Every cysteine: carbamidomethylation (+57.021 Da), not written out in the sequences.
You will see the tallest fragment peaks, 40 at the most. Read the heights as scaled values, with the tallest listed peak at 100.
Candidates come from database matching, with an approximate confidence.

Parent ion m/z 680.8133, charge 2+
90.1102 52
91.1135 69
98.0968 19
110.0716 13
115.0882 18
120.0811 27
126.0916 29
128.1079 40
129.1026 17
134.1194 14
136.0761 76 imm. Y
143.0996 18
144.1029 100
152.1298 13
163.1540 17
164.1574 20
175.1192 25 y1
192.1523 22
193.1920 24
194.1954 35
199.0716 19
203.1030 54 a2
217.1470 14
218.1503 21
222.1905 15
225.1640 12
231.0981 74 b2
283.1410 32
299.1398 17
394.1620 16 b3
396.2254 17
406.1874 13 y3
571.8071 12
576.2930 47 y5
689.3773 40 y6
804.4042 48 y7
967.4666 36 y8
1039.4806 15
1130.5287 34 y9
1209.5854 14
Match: TEYYDLGLACR [0.99]
PTMs: only the fixed ones | Chemical formula: C59H89N15O20S | Theoretical neutral mass: 1359.6129 Da | Precursor mass error: -0.6 ppm

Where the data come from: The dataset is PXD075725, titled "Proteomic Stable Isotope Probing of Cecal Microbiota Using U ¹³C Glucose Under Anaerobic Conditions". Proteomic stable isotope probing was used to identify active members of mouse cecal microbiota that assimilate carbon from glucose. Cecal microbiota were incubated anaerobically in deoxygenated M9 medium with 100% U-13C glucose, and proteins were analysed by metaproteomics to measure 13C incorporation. The digesting enzyme was trypsin. Setup: Orbitrap Fusion Lumos, HCD.